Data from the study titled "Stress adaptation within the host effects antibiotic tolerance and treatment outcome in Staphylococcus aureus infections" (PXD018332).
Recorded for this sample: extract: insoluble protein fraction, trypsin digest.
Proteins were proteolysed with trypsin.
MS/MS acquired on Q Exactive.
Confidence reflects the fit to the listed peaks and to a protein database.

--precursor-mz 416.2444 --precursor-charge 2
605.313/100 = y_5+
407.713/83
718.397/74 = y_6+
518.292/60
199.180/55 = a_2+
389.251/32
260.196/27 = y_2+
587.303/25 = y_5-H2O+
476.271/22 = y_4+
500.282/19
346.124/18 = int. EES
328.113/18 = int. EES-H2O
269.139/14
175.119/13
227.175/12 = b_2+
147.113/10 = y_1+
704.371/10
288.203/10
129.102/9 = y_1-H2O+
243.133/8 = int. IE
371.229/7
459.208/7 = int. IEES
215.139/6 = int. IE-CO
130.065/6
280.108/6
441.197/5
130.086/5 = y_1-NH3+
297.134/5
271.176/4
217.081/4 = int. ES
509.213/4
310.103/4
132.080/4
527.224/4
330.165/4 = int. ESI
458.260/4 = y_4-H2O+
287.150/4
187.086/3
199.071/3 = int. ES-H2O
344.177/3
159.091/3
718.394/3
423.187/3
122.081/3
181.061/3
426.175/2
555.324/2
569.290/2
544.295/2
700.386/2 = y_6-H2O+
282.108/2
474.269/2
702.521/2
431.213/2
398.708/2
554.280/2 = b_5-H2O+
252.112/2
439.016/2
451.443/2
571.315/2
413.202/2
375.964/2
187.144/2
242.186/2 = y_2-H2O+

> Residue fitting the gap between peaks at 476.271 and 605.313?
The distance between the peaks is 129.042, which fits the residue mass of glutamate (E), 129.043.

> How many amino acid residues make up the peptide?
Residue count: 7.

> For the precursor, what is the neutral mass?
830.474 Da [(m/z − 1.00728) × 2].

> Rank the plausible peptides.
LIEESIK
Assignment confidence: 0.99

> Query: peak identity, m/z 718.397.
It is y_6+ at m/z 718.397: the last 6 residues (IEESIK), charge 1+.

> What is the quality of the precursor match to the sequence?
The m/z calculates to 416.2447, so the error is -0.8 ppm.

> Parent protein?
SCCmec staphylococcal cassette region, isolate CMFT246 (M1XGP6), residues 287 to 293 (other genes whose proteins hold it: 6).

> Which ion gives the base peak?
m/z 605.313 is assigned as y_5+, that is, the last 5 residues (EESIK), charge 1+.